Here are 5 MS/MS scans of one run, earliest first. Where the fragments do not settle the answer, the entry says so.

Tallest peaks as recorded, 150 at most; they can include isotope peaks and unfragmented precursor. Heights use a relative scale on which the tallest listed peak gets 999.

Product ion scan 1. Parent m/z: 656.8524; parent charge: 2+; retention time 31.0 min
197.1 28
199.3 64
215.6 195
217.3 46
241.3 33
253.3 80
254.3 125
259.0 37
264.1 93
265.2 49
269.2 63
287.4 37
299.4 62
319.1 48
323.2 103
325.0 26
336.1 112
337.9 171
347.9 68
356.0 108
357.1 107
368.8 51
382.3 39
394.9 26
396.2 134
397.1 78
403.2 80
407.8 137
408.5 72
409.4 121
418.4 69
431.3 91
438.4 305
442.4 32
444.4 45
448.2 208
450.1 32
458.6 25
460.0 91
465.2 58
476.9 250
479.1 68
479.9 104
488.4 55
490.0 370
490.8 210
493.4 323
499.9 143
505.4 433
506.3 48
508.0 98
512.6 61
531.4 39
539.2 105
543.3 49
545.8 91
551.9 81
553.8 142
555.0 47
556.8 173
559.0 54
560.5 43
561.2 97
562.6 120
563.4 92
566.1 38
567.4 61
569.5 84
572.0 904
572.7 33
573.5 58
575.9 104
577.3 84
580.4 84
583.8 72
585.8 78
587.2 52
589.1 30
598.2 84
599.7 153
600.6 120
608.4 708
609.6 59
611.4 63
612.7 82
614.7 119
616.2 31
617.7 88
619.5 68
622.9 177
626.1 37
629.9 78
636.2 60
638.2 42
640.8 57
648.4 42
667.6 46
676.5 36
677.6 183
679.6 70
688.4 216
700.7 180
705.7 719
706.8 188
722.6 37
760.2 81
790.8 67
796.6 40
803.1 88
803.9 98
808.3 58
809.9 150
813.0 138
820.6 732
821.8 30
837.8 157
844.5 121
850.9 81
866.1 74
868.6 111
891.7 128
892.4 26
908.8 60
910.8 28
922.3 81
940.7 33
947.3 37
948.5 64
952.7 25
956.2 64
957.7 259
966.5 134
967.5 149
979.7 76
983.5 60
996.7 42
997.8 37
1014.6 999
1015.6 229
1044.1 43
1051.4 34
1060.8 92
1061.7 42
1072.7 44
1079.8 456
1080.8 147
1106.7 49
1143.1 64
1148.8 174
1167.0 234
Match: GLKGHDAQ[Deamidated]GTLSK (0.98)
Assignments: 217.3 y2-NH3, 299.4 b3, 488.4 y5-NH3, 493.4 b5, 505.4 y5, 506.3 y5 13C, 508.0 y10^2, 572.0 y11^2, 608.4 b6, 679.6 b7, 705.7 y7, 706.8 y7 13C, 820.6 y8, 821.8 y8 13C, 948.5 b10-H2O, 957.7 y9, 966.5 b10, 996.7 y10-H2O, 1014.6 y10, 1015.6 y10 13C, 1079.8 b11, 1080.8 b11 13C, 1148.8 b12-H2O

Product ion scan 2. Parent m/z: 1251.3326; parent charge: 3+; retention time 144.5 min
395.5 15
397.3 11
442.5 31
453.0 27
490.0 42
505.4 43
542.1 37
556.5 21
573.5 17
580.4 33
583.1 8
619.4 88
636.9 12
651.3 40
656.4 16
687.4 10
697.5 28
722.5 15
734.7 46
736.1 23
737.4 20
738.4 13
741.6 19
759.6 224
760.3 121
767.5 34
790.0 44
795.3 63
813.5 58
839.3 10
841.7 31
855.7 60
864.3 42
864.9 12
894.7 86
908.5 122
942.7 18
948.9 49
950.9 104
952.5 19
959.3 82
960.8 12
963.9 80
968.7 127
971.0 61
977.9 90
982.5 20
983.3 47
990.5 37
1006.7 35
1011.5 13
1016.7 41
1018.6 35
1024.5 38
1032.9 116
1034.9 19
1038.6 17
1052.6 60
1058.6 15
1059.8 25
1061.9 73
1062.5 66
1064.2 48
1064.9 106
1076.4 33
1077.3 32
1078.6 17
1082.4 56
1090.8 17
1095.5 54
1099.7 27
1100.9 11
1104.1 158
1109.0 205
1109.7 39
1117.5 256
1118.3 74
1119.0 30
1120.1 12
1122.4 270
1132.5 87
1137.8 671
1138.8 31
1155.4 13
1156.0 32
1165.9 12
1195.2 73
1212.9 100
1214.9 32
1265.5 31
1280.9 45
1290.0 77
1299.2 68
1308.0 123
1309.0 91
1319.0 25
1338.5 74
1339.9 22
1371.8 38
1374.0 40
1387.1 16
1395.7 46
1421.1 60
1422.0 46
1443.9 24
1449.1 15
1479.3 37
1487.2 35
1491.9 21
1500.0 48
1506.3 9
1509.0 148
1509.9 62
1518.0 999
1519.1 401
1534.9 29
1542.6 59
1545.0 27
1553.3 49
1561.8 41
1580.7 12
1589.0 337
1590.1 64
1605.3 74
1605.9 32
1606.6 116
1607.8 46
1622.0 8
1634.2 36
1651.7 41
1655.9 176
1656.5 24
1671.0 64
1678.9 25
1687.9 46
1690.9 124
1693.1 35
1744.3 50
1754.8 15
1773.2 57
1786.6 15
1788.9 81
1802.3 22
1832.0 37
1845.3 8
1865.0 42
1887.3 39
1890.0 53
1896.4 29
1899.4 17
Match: DEKPLPLDTAEEGLPSTAAQVAPPSVPGLEAEVPVVK isolated at M+1 (0.65) or DEKPLPLDTAEEGLPSTAAQ[Deamidated]VAPPSVPGLEAEVPVVK (0.25)
Assignments (first sequence): 759.6 y15^2, 908.5 y18^2 or b8, 968.7 b19^2, 1032.9 b20^2, 1064.9 y22-H2O^2, 1109.0 b22-H2O^2 or b22-NH3^2, 1117.5 b22^2, 1122.4 y23^2, 1137.8 y11, 1138.8 y11 13C, 1212.9 y36^3, 1214.9 b24^2, 1308.0 b26^2, 1371.8 y28^2, 1395.7 b13, 1421.1 y14, 1422.0 y14 13C, 1491.9 b14-NH3, 1509.0 b14, 1509.9 b14 13C, 1518.0 y15, 1519.1 y15 13C, 1589.0 y16, 1590.1 y16 13C, 1865.0 b18, 1887.3 y19

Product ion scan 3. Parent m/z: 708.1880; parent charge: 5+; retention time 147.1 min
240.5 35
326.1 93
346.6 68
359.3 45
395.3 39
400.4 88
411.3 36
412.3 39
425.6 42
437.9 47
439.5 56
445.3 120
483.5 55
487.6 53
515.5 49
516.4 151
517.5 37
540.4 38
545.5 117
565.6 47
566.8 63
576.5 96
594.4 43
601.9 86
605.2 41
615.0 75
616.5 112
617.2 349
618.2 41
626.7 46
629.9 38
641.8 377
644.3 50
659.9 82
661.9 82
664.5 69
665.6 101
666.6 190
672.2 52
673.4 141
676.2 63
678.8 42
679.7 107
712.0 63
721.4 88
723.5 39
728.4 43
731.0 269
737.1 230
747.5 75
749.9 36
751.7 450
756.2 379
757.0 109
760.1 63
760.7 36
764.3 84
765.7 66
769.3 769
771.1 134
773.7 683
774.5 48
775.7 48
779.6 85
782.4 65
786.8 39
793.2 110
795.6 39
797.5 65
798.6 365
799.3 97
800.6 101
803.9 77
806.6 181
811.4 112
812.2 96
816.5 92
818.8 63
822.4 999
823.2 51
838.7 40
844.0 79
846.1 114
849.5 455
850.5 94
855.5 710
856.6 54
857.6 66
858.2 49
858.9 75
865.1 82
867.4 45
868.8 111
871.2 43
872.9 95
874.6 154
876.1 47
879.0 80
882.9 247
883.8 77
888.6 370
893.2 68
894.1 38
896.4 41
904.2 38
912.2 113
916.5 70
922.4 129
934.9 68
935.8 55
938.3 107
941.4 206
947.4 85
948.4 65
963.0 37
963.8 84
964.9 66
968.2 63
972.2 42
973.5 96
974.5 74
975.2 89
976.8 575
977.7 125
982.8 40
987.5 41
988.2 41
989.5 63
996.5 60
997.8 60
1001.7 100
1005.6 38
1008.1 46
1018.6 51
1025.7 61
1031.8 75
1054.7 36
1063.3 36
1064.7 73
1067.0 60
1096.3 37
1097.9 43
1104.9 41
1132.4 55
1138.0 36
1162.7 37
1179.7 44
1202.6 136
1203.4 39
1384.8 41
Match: EGVVHGVTTVAEKTKEQVTNVGEAVVTGVTAVAQK isolated at M+1 (0.85) or none of these (0.15)
Assignments: 445.3 y4, 516.4 y5, 517.5 y5 13C, 617.2 y6, 618.2 y6 13C, 665.6 y14^2 or b19^3, 769.3 b15^2, 773.7 y8, 774.5 y8 13C, 779.6 b8, 798.6 b23^3, 822.4 y17^2 or b24^3, 855.5 b25^3, 874.6 y9, 888.6 b26^3 or b17-H2O^2, 938.3 b18-H2O^2, 947.4 b18^2, 973.5 y10, 974.5 y10 13C, 1179.7 b12

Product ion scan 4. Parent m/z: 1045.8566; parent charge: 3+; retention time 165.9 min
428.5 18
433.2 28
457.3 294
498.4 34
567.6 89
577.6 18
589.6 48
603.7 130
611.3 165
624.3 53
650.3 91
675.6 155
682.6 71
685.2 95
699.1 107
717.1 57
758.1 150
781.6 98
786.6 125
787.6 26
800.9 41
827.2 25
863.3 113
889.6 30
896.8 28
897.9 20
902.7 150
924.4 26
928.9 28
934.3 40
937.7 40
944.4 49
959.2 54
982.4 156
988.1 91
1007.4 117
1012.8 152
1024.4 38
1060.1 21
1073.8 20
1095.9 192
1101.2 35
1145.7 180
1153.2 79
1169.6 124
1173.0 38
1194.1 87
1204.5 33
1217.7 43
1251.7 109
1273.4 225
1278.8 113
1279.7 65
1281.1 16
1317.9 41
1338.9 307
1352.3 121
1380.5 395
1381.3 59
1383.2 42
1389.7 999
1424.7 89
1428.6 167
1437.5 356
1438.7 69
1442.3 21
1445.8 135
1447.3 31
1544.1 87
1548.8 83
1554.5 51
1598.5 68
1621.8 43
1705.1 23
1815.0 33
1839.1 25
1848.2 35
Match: ADIIHAC[Carbamidomethyl]DIIEDAAIAYGYN[Deamidated]NIQMTLPK isolated at M+1 (0.55) or ADIIHAC[Carbamidomethyl]DIIEDAAIAYGYNNIQMTLPK isolated at M+2 (0.25) or ADIIHAC[Carbamidomethyl]DIIEDAAIAYGYNN[Deamidated]IQMTLPK isolated at M+1 (0.05) or none of these (0.15)
Assignments (first sequence): 781.6 b7, 944.4 y8, 1007.4 y18^2, 1095.9 b20^2, 1153.2 b21^2, 1204.5 y10-H2O, 1251.7 b11, 1273.4 b23^2, 1338.9 b24^2, 1380.5 b25-H2O^2, 1389.7 b25^2, 1424.7 y12-H2O, 1437.5 b13 or b26-H2O^2, 1621.8 b15

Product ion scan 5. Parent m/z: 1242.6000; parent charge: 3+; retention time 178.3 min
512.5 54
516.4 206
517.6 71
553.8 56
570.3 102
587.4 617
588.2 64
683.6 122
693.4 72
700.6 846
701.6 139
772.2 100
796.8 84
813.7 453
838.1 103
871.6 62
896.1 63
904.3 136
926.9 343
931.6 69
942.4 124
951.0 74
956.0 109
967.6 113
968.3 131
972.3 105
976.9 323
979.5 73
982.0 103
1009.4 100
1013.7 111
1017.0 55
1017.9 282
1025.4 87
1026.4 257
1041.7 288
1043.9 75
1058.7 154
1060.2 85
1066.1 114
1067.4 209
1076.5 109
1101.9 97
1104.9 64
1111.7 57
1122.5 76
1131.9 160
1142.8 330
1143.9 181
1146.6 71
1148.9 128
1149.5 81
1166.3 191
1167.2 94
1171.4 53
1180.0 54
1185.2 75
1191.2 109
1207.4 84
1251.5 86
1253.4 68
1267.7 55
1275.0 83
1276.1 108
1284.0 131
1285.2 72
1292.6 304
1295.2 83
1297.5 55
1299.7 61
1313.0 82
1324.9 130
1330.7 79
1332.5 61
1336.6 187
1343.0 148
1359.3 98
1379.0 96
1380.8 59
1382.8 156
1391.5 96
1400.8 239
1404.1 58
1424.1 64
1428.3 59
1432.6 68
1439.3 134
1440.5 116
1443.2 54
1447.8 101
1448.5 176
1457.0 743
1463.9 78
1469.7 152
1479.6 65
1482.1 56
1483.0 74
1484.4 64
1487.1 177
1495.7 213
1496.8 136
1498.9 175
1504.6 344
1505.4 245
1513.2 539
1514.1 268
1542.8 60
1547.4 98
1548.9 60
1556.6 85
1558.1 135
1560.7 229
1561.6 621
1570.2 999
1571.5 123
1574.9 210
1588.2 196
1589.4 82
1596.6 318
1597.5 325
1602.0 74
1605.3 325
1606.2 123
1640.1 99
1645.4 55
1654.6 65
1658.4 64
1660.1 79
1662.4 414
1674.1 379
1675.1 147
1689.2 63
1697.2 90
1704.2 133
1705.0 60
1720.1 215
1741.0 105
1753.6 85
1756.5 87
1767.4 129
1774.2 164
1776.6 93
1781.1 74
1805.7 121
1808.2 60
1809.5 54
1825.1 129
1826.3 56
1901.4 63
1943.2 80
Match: EIYC[Carbamidomethyl]HMTC[Carbamidomethyl]ATDTNN[Deamidated]IQVVFDAVTDIIIANNLR (0.25) or EIYC[Carbamidomethyl]HMTC[Carbamidomethyl]ATDTNNIQVVFDAVTDIIIANNLR isolated at M+1 (0.20) or EIYC[Carbamidomethyl]HMTC[Carbamidomethyl]ATDTNNIQ[Deamidated]VVFDAVTDIIIANNLR (0.15) or EIYC[Carbamidomethyl]HMTC[Carbamidomethyl]ATDTN[Deamidated]NIQVVFDAVTDIIIANNLR (0.10) or none of these (0.30)
Assignments (first sequence): 516.4 y4, 517.6 y4 13C, 587.4 y5, 588.2 y5 13C, 683.6 y6-NH3, 700.6 y6, 701.6 y6 13C, 813.7 y7, 926.9 y8, 1041.7 y9, 1076.5 b18^2, 1122.5 y20^2, 1142.8 y10, 1143.9 y10 13C, 1267.7 b10, 1292.6 b22^2, 1313.0 y12, 1382.8 b11, 1400.8 b24^2, 1448.5 b25-H2O^2, 1457.0 b25^2, 1561.6 b27-H2O^2, 1570.2 b27^2, 1574.9 y14, 1674.1 y15, 1675.1 y15 13C, 1720.1 b30^2, 1776.6 b31^2, 1901.4 y17

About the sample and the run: The origin of the sample is Bos taurus. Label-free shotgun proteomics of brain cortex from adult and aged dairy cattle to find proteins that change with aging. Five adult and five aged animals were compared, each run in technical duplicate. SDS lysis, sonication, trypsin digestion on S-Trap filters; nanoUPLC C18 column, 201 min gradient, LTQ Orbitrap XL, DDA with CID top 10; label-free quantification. Conditions of this sample: material: brain cortex; health: healthy; treatment: adult (7-12 years). The sample was digested using trypsin. The method of fragmentation was CID. Fragment m/z values are accurate only to about 0.5.